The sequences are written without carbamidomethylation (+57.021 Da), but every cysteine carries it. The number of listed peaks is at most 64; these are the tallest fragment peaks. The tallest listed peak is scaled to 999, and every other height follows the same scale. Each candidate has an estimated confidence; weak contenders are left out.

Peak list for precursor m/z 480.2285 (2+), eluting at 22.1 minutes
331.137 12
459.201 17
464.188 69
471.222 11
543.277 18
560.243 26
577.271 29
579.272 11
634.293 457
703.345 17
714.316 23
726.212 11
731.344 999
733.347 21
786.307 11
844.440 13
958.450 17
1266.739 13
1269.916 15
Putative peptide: DIPGLCER
P(correct): 99%
Also possible: none
Formula: C39H66N12O14S; Precursor mass error: -12.3 ppm; Protein: lysine--tRNA ligase (PDIGIT_LOCUS15508, A0A9W4XSU1); Organism: Periconia digitata; Order not shown by the fragments: D1-I2, C6-R8
Explained peaks: y3 (464.188); prec-H2O++ (471.222); y4-NH3 (560.243); y4 (577.271); y5 (634.293); y6-NH3 (714.316); y6 (731.344)

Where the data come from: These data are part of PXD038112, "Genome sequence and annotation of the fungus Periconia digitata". The sample was sourced from Periconia digitata. Experimental condition: strain: Y3 (CNCM I-4278); material: mycelium. Digestion enzyme: trypsin. The peptides were measured on timsTOF Pro.